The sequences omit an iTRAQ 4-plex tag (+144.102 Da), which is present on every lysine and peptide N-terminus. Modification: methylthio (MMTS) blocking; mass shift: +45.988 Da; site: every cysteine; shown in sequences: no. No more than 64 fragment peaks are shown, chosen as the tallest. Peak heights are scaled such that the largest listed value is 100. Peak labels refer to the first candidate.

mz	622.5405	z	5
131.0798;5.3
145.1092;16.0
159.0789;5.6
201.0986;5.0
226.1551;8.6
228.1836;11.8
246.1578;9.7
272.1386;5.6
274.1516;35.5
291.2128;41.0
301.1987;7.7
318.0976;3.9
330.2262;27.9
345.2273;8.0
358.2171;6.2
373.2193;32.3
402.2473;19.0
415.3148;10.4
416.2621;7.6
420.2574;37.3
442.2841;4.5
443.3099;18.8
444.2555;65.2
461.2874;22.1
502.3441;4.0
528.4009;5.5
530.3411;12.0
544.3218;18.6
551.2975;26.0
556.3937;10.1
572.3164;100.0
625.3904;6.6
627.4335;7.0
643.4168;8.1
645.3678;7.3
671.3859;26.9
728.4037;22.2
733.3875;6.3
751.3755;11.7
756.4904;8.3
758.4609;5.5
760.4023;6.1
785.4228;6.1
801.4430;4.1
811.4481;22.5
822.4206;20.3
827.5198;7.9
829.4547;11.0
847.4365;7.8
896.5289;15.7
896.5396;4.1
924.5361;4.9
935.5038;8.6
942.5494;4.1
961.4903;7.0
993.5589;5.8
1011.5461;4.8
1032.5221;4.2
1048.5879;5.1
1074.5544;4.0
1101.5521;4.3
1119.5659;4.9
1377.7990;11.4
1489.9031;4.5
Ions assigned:
ion	m/z
y1	291.2128
y2	420.2574
y3	551.2975
y5	751.3755
y6	822.4206
y7	935.5038
y8	1048.5879
y10	1377.7990
b1	274.1516
b2	373.2193
b3	444.2555
b4	572.3164
b5	671.3859
b6	728.4037
b7	829.4547
b8	942.5494
y2-H2O	402.2473
b7-H2O	811.4481
b8-H2O	924.5361
b9-H2O	1011.5461
a1	246.1578
a2	345.2273
a3	416.2621
a4	544.3218
int(GK)	330.2262
int(IGK)	443.3099
int(SIGK)	530.3411
int(IGKI)	556.3937
intact tag	145.1092
Leading candidate: EVAQVGTISANSDDSIGKIIAEAMEK
Chance of being right: 99%
PTMs: only the fixed ones | Formula: C124[13C]9H226N33[15N]3O46S | Mass error: +8.9 ppm | Intensity explained: 73% | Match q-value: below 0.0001

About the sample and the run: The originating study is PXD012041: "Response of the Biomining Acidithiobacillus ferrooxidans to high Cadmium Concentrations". Sample source (organism): Acidithiobacillus ferrooxidans ATCC 53993. The study asks how the biomining acidophile Acidithiobacillus ferrooxidans ATCC 53993 copes with high cadmium concentrations. Cells grown without cadmium, cells adapted to 100 mM CdSO4 and cells given a 60 min shock in 75 mM CdSO4 were compared by iTRAQ 4-plex quantitative proteomics. The three labelled samples were pooled into one mix, which was injected three times as technical replicates. Cells washed, sonicated; proteins precipitated, reduced (TCEP), alkylated (MMTS), trypsin-digested, iTRAQ 4-plex labelled (114 control, 115 adapted 100 mM CdSO4, 116 75 mM CdSO4 shock), pooled; nanoLC C18 250 min gradient, TripleTOF 5600 IDA. Experimental condition: strain: ATCC 53993; material: cells; itraq mix: control (114), adapted to 100 mM CdSO4 (115), 60 min shock in 75 mM CdSO4 (116). Proteins were cut into peptides with trypsin. For these measurements the instrument was TripleTOF 5600.